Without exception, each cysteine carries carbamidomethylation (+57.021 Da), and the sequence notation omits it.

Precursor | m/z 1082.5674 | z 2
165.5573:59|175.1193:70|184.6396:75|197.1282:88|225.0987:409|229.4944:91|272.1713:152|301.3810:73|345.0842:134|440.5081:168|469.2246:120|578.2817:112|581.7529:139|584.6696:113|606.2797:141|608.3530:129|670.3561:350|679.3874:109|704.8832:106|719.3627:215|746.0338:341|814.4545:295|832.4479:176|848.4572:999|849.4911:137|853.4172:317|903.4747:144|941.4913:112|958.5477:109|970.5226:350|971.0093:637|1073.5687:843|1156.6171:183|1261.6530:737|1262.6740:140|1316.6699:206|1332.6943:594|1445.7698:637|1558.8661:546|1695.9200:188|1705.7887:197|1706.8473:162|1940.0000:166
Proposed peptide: HSPFHLLAGLQDGTLAAYPR (high)
Chemical formula: C99H150N28O27
Theoretical neutral mass: 2163.1225 Da
Protein match: Rho guanine nucleotide exchange factor 10-like protein (ARHGEF10L, Q9HCE6)
Neutral mass: 2163.120 Da
Order taken from the database: H1-S2, P3-F4, G9-D12, G13-Y18
Ion assignments:
175.1193  y1
225.0987  b2
272.1713  y2
469.2246  b4
578.2817  a5
606.2797  b5
608.3530  internal-PFHLL
719.3627  b6
832.4479  b7
848.4572  y8
903.4747  b8
970.5226  y18^2
1261.6530  y12
1316.6699  b12
1332.6943  y13
1445.7698  y14
1558.8661  y15
1695.9200  y16

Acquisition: The sample material stems from Homo sapiens. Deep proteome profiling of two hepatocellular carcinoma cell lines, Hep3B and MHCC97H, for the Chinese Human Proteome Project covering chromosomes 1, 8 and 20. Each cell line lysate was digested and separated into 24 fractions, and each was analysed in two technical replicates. Fragmentation was carried out by HCD.